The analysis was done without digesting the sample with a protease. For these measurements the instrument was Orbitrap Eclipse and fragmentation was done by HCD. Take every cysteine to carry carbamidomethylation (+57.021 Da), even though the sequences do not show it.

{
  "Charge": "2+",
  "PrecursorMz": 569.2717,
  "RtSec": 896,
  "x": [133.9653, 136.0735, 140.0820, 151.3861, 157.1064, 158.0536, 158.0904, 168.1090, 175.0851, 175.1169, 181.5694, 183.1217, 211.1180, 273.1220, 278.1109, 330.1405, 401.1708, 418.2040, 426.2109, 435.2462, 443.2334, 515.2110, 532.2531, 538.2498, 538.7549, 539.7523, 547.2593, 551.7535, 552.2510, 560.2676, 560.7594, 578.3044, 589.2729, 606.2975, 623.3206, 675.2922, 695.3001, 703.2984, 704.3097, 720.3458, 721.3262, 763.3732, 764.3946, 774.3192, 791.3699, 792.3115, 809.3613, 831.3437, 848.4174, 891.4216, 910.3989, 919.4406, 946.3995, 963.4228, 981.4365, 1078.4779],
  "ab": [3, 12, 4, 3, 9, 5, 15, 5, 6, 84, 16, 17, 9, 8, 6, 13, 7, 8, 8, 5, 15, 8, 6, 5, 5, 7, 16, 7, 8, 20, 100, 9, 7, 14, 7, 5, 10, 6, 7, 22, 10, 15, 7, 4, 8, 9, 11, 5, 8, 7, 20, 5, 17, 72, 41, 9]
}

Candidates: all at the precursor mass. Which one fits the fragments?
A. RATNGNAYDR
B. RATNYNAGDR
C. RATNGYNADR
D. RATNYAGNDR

Candidate B.

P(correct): 99%
Fragment matches: Imm-Y at 136.0735, y1-H2O at 157.1064, y1-NH3 at 158.0904, y1 at 175.1169, b2-NH3 at 211.1180, y2-NH3 at 273.1220, int NY at 278.1109, y3-NH3 at 330.1405, y4-NH3 at 401.1708, y4 at 418.2040, b4-NH3 at 426.2109, b4 at 443.2334, y5-NH3 at 515.2110, y5 at 532.2531, precursor-H2O++ at 560.2676, precursor-NH3++ at 560.7594, a5 at 578.3044, b5-NH3 at 589.2729, b5 at 606.2975, y6 at 695.3001, b6 at 720.3458, b7 at 791.3699, y7-NH3 at 792.3115, y7 at 809.3613, b8 at 848.4174, y8 at 910.3989, b9-NH3 at 946.3995, b9 at 963.4228, y9 at 981.4365